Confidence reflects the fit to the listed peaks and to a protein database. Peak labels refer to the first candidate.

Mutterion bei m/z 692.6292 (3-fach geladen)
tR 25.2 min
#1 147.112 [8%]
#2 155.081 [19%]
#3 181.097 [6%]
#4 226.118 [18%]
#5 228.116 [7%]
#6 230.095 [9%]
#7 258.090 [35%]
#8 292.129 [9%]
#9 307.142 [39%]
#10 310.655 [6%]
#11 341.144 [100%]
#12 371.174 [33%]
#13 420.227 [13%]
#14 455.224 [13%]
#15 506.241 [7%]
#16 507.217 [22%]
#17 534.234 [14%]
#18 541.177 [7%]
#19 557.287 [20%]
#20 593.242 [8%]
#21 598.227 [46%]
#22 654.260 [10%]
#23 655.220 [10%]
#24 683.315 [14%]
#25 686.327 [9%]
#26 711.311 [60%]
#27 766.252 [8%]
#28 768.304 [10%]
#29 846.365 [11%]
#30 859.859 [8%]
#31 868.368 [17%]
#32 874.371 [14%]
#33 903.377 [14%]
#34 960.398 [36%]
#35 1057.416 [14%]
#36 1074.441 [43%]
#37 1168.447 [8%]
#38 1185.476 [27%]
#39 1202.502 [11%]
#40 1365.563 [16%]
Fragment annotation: {"147.112": "y1", "307.142": "y2", "420.227": "y3", "557.287": "y4", "686.327": "y5", "846.365": "y6", "903.377": "y7", "960.398": "y8", "1074.441": "y9", "1202.502": "y10", "1365.563": "y11", "868.368": "y14^2", "155.081": "b2", "226.118": "b3", "341.144": "b4", "598.227": "b6", "711.311": "b7", "874.371": "b8", "1057.416": "y9-17", "1185.476": "y10-17", "593.242": "y10-17^2", "859.859": "y14-17^2", "683.315": "a7", "230.095": "int(PC[Carbamidomethyl]-28)", "258.090": "int(PC[Carbamidomethyl])", "292.129": "int(YQ)", "371.174": "int(PC[Carbamidomethyl]L)", "534.234": "int(PC[Carbamidomethyl]LY)"}
Top candidate: PGADPC[Carbamidomethyl]LYQNGGC[Carbamidomethyl]EHIC[Carbamidomethyl]K - firm
Modifications: carbamidomethylation on C6, carbamidomethylation on C13 and carbamidomethylation on C17; Calculated mass: 2074.8659 Da; Mass error: -0.1 ppm; Bond coverage: 15 of 17; Protein: Pro-epidermal growth factor (EGF, P01133); Protein's organism: Homo sapiens

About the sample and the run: The biological material was derived from Homo sapiens. Experimental condition: material: urine; method: MStern blot, Q Exactive, 75 min gradient, DDA. Digestion protease: trypsin. Peptides were fragmented with HCD.